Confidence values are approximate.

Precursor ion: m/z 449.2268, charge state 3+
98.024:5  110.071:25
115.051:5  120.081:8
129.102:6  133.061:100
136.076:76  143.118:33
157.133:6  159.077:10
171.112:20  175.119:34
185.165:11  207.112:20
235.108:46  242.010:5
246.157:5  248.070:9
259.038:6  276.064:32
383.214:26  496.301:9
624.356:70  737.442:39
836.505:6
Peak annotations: imm(H) at 110.07 | imm(Y) at 136.08 | int(AV-CO) at 143.12 | int(AV) at 171.11 | y1 at 175.12 | int(YA-CO) at 207.11 | int(YA) at 235.11 | y2 at 246.16 | a2 at 248.07 | b2 at 276.06 | y3 at 383.21 | y4 at 496.30 | y6 at 624.36 | y7 at 737.44 | y8 at 836.51
Ranking:
- DC(+57.02)YAVLGAIHAR: 99%
PTMs: carbamidomethylation on C2
Elemental formula: C58H92N18O17S
Theoretical neutral mass: 1344.6609 Da
Share of listed intensity explained: 74%
Bond coverage: 8 of 11
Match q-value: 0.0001
Residues whose order the peaks leave open: D1-C2, Y3-A4, G7-A8

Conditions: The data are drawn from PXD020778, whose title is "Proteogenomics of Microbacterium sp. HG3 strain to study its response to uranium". The sample comes from Microbacterium sp. Experimental condition: strain: HG3. enzyme=trypsin. Note that the instrument was Q Exactive HF.